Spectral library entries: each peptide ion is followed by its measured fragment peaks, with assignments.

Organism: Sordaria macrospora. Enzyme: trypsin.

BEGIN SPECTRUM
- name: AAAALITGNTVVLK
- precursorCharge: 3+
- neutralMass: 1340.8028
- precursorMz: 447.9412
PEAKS
115.087   49 a2,
120.081   15,
129.102   11 y1-H2O,
130.086   12 y1-NH3,
143.081   52 b2,
147.112   29 y1,
157.133   8 int(AL-CO),
159.076   9 int(TG),
169.096   9,
173.128   4 int(TV-CO),
175.118   11,
185.128   10 int(AL),
185.165   4,
187.144   4,
196.145   48,
199.179   11,
201.122   9 int(TV),
203.118   8,
211.144   10,
214.118   44 b3,
224.139   20,
240.133   8,
255.108   4 int(TGN-H2O),
256.165   34 int(AAL),
257.161   11 a4,
260.196   24 y2,
273.119   8 int(TGN),
282.181   15,
285.155   56 b4,
297.682   5,
299.206   9,
315.164   6 int(NTV),
327.202   31 int(AAAL),
353.219   24,
354.177   7,
359.265   28 y3,
369.250   4 int(AALI),
370.244   30 a5,
372.185   6 int(GNTV),
398.240   51 b5,
425.255   5,
442.277   100,
452.248   21,
455.223   8,
458.330   14 y4,
473.234   6,
511.323   7 b6,
559.382   14 y5,
567.306   5,
572.308   4,
617.346   9,
656.405   4,
671.388   8,
673.424   25 y6,
712.429   7 y7-H2O,
713.415   12 y7-NH3,
730.445   53 y7,
748.386   5,
813.487   16 y8-H2O,
814.460   9 y8-NH3,
831.493   62 y8,
905.494   36,
926.559   10 y9-H2O,
944.570   6 y9
END SPECTRUM
Estimated confidence: 99%